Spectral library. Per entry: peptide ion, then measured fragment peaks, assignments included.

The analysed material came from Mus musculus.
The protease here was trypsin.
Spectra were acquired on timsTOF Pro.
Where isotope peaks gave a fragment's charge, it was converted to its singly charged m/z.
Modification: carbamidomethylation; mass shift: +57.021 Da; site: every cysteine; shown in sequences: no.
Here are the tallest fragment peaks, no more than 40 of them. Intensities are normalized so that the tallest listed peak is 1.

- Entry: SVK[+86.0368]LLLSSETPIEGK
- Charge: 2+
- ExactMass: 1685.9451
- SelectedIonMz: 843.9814
Mass	RA	annotation
401.237	0.176	b3
514.325	0.336	b4
543.313	0.272	y5
554.390	0.054	K[+86.0368]LLL internal
609.396	0.076	b5-H2O
627.408	0.363	b5
644.364	0.126	y6
722.481	0.108	b6-H2O
740.490	0.326	b6
752.415	0.061
773.404	0.109	y7
826.466	0.052
827.522	0.054	b7
835.928	0.077
836.414	0.092
836.905	0.043
845.942	0.068
847.916	0.042
860.434	0.299	y8
929.452	0.049	y9-H2O
947.467	0.674	y9
999.577	0.043
1000.593	0.046
1025.583	0.052	b9-H2O
1043.588	0.044	b9
1060.549	0.466	y10
1075.550	0.043
1144.660	0.062
1145.642	0.087
1173.633	0.258	y11
1286.726	0.125	y12
1312.746	0.045
1314.774	0.065
1500.847	0.397	y13
1656.043	0.054
1668.941	0.214
1686.944	1.000	parent
1687.827	0.749
1692.871	0.041
2306.211	0.096
$$$$
Estimated confidence: 0.90

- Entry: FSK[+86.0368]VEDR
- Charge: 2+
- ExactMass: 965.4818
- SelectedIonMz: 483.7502
Mass	RA	annotation
207.114	0.019	a2
233.091	0.023
248.162	0.014
278.110	0.018
290.146	0.017	y2
319.193	0.011
366.695	0.054	y5²⁺
419.187	0.041	y3
430.225	0.013
431.227	0.057	b3-H2O
449.239	0.052	b3
460.748	0.020
474.740	0.098	parent-H2O²⁺
475.249	0.155
476.269	0.029
492.244	0.014
518.256	0.130	y4
530.300	0.012	b4-H2O
546.285	0.011
548.313	0.014	b4
641.325	0.016
652.332	0.040
658.334	0.022
672.395	0.023
690.403	0.241
714.386	0.014	y5-H2O
732.387	0.282	y5
769.406	0.023
786.431	0.012
787.413	0.035
791.458	0.011
801.403	0.059	y6-H2O
804.445	0.213
815.405	0.050
819.420	0.269	y6
856.458	0.031
932.463	0.044
967.501	1.000
970.612	0.016
1303.827	0.011
$$$$
Estimated confidence: 0.90

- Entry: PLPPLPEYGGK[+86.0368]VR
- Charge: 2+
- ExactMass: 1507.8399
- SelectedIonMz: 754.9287
Mass	RA	annotation
518.337	0.017	b5
756.886	0.015
765.429	0.011	y6
894.471	0.011	y7
991.522	0.083	y8
1201.660	0.040	y10
1298.713	1.000	y11
1402.753	0.042
1411.797	0.011	y12
1508.851	0.907	parent
$$$$
Estimated confidence: 0.90